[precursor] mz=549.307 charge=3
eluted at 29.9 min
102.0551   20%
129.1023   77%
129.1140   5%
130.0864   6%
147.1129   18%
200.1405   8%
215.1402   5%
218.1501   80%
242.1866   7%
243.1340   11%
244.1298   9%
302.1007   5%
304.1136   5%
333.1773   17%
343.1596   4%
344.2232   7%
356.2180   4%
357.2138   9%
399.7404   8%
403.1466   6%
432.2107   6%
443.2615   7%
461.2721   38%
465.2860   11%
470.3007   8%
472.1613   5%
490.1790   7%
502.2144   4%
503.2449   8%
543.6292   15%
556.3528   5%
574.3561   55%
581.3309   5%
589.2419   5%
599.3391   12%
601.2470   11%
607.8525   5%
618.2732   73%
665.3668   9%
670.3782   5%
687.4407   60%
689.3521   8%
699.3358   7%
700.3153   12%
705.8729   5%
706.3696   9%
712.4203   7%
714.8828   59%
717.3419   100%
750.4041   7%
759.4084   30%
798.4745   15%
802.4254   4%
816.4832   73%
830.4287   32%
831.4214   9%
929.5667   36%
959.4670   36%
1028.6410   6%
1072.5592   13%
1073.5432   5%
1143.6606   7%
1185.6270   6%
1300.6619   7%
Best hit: KSTDADVLEIIKDAK
Assignment confidence: very strong, 99%
Modifications: none
Chemical formula: C71H124N18O26
Theoretical neutral mass: 1644.8934 Da
Share of listed intensity explained: 93%
Bonds covered: 13 of 14
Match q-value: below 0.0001
From protein: Endothelin-converting enzyme 1 (Celly_1578, F0RA58)
Taxon: Cellulophaga lytica
Order taken from the database: S2-T3
Marked peaks: y1 at 147.11, y2 at 218.15, y3 at 333.18, y4 at 461.27, y5 at 574.36, y6 at 687.44, y6^2+ at 344.22, y7 at 816.48, y8 at 929.57, y8^2+ at 465.29, y9 at 1028.64, y10 at 1143.66, y11^2+ at 607.85, y12^2+ at 665.37, y14^2+ at 759.41, b4 at 432.21, b5 at 503.24, b6 at 618.27, b7 at 717.34, b8 at 830.43, b9 at 959.47, b10 at 1072.56, b11 at 1185.63, b13^2+ at 714.88, b14^2+ at 750.40, y1-H2O at 129.10, y1-NH3 at 130.09, y2-H2O at 200.14, y4-H2O at 443.26, y7-H2O at 798.47, y7-H2O^2+ at 399.74, y11-NH3^2+ at 599.34, b6-NH3 at 601.25, b7-H2O at 699.34, b7-NH3 at 700.32, b13-H2O^2+ at 705.87, b13-NH3^2+ at 706.37, a8 at 802.43, parent-NH3^3+ at 543.63, internal LE-CO at 215.14, internal IK at 242.19, internal LE at 243.13, internal KD at 244.13, internal DAD at 302.10, internal STD at 304.11, internal LEI at 356.22, internal IKD at 357.21, internal TDAD at 403.15, internal IIKD at 470.30, immonium E at 102.06

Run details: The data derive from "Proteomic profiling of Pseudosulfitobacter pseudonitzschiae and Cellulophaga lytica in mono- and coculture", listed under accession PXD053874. The study covers Cellulophaga lytica and Pseudosulfitobacter pseudonitzschiae. Sample conditions: material: cells from agar colonies; medium: RMAR agar (1.2% agar). Digestion enzyme: trypsin. MS2 spectra: HCD, acquired on Orbitrap Exploris 480.